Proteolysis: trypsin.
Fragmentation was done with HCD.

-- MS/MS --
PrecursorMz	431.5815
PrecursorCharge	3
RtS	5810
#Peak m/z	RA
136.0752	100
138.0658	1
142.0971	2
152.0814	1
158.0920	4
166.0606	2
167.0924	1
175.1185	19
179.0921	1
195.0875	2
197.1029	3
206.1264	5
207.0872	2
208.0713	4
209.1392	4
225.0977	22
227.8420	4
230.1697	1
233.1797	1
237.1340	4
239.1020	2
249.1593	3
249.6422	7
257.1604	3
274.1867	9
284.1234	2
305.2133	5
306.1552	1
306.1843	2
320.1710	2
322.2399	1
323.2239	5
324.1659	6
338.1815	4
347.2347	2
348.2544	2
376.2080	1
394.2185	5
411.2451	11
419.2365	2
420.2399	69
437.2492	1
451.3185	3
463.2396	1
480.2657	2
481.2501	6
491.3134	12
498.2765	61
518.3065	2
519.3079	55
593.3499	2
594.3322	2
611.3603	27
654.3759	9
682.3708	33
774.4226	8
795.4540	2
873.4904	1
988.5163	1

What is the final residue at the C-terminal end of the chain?
It is arginine (R).

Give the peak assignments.
175.12 [y1 +R] | 274.19 [y2 +V] | 411.25 [y3 +H] | 206.13 [y3++] | 498.28 [y4 +S] | 249.64 [y4++] | 611.36 [y5 +I] | 306.18 [y5++] | 774.42 [y6 +Y] | 873.49 [y7 +V] | 437.25 [y7++] | 420.24 [b1 +(+304.21)-D] | 519.31 [b2 +V] | 682.37 [b3 +Y] | 795.45 [b4 +I] | 158.09 [y1-NH3] | 257.16 [y2-NH3] | 394.22 [y3-NH3] | 480.27 [y4-H2O] | 481.25 [y4-NH3] | 593.35 [y5-H2O] | 594.33 [y5-NH3] | 491.31 [a2] | 654.38 [a3] | 197.10 [internal-SH-CO] | 207.09 [internal-SH-H2O] | 209.14 [internal-HV-CO] | 225.10 [internal-SH] | 237.13 [internal-HV] | 306.16 [internal-SHV-H2O] | 320.17 [internal-ISH-H2O] | 324.17 [internal-SHV] | 338.18 [internal-ISH] | 136.08 [immonium Y] | 305.21 [intact tag]

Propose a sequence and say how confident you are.
#1 (+304.21)-DVYISHVR [0.99]

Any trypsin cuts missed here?
No.

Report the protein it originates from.
Zinc finger protein 532 (ZNF532, Q9HCE3), residues 1038 to 1045.

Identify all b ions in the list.
b1, b2, b3 and b4.

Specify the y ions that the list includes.
y1, y2, y3, y4, y5, y6 and y7.